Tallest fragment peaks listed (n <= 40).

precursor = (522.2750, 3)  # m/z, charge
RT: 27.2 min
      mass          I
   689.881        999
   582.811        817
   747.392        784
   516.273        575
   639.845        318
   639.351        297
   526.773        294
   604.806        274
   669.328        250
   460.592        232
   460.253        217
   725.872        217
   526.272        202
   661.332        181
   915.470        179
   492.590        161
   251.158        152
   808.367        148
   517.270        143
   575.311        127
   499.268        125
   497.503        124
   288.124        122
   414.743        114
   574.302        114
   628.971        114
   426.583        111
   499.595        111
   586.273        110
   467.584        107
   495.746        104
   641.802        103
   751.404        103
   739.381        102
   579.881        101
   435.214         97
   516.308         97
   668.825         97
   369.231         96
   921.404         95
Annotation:
* 288.124 = b3
* 460.253 = y11+++
* 460.592 = y11+++ iso1
* 516.273 = p-H2O+++
* 517.270 = y8-H2O++
* 526.272 = y8++
* 574.302 = y9-NH3++
* 582.811 = y9++
* 639.351 = y10++
* 661.332 = b11++
* 689.881 = y11++
* 747.392 = y12++
* 751.404 = y6
First choice: ADTILHYHQELPK (high, 99%)
Chemical formula: C71H109N19O21
Share of listed intensity explained: 55%
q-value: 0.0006

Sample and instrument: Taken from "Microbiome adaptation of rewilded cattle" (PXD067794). Origin (species): Bos taurus. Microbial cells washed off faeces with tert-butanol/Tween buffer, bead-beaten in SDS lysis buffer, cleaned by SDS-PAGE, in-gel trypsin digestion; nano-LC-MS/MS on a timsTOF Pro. Sample details: material: feces; setting: rewilded free-ranging herd, forest and coastal foraging; extract: microbial cell protein, in-gel tryptic digest. The protease used was trypsin. Mass spectrometer used: timsTOF Pro.